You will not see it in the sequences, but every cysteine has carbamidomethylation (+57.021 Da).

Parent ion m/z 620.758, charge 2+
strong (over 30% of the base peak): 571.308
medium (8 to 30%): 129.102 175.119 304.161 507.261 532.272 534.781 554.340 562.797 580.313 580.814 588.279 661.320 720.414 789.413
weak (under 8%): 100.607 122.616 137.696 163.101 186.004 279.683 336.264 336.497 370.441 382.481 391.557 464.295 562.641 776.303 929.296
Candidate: unidentified
Observed mass: 1239.501 Da

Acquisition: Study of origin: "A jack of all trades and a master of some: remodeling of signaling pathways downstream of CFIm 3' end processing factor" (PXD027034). The sample derives from Homo sapiens. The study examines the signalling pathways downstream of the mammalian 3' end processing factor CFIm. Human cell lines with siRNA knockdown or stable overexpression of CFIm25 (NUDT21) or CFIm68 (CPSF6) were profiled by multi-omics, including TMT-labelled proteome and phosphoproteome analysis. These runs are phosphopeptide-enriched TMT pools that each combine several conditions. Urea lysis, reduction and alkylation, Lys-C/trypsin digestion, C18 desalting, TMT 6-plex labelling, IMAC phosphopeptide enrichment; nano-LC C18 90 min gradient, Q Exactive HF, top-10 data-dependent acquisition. Sample details: material: cultured cells (cell line). Acquisition instrument: Q Exactive HF.